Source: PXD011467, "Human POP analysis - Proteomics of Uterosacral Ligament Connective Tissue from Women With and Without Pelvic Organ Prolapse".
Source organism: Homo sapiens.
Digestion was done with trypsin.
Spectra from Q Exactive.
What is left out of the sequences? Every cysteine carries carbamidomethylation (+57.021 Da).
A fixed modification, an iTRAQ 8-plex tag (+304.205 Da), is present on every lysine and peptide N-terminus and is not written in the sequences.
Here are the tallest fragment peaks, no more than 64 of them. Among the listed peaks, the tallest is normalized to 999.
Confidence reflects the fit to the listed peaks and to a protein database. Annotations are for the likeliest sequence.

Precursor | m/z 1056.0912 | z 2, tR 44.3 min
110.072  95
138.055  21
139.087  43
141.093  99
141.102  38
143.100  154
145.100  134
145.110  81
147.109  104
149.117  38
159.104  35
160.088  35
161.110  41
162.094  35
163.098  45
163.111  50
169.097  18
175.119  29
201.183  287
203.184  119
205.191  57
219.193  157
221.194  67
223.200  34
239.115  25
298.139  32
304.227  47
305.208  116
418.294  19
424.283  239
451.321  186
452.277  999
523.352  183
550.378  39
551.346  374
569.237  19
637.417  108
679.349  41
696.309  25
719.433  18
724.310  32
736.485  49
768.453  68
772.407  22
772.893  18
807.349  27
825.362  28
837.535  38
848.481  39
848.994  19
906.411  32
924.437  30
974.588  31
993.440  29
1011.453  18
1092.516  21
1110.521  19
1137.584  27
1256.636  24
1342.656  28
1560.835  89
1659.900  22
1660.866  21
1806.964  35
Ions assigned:
451.321: y1 +K
550.378: y2 +V
637.417: y3 +S
736.485: y4 +V
837.535: y5 +T
974.588: y6 +H
1560.835: y12
1659.900: y13 +V
452.277: b1 +F
551.346: b2 +V
719.433: b4 +PA
848.481: b5 +E
1137.584: b8 +MGT
1660.866: b13
1256.636: b9-H2O
679.349: b10-H2O^2
772.407: b12-H2O^2
424.283: a1
523.352: a2
141.102: internal PA-CO
169.097: internal PA
239.115: internal TH
298.139: internal PAE
110.072: Imm-H
Shortlist: {"FVPAEMGTHTVSVK": "99%"}
Modifications: only the fixed ones
Mass error: -1.3 ppm
Share of listed intensity explained: 55%
Bond coverage: 10 of 13
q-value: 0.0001
From protein: Filamin-A (FLNA, P21333)
Protein positions: 2202-2215
Organism: Homo sapiens
Residues whose order the peaks leave open: P3-A4, M6-T8